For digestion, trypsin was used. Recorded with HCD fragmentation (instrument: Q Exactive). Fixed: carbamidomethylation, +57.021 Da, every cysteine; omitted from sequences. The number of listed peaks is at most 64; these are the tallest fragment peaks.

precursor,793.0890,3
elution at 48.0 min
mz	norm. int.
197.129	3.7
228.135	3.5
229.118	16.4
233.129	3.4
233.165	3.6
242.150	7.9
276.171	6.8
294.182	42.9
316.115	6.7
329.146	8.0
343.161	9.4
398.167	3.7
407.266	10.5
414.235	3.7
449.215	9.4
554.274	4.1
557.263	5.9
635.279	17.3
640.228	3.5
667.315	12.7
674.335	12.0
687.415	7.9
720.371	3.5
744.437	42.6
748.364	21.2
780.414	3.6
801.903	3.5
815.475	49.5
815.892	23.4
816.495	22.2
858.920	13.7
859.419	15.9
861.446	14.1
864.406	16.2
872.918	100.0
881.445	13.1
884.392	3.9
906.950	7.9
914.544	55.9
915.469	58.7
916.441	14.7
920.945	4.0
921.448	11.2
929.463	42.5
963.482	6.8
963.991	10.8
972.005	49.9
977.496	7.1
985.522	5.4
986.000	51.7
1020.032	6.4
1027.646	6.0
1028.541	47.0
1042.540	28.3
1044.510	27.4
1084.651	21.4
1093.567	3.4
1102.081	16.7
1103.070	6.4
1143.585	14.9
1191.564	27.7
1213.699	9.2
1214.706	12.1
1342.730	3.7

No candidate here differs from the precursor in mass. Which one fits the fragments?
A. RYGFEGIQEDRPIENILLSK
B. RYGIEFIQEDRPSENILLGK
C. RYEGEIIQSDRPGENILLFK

Answer: C (RYEGEIIQSDRPGENILLFK). Matched b and y ions per candidate: 1 for A, 0 for B and 13 for C.

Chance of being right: 99%
Fragment assignments:
294.182	y2
407.266	y3
449.215	b3
635.279	b5
748.364	b6
861.446	b7
1191.564	b10
674.335	b11++
815.892	b14++
872.918	b15++
929.463	b16++
986.000	b17++
1042.540	b18++
276.171	y2-H2O
1102.081	y19-H2O++
864.406	b15-NH3++
920.945	b16-NH3++
977.496	b17-NH3++
720.371	a6
228.135	int NI
242.150	int IQ
316.115	int EGE
398.167	int PGEN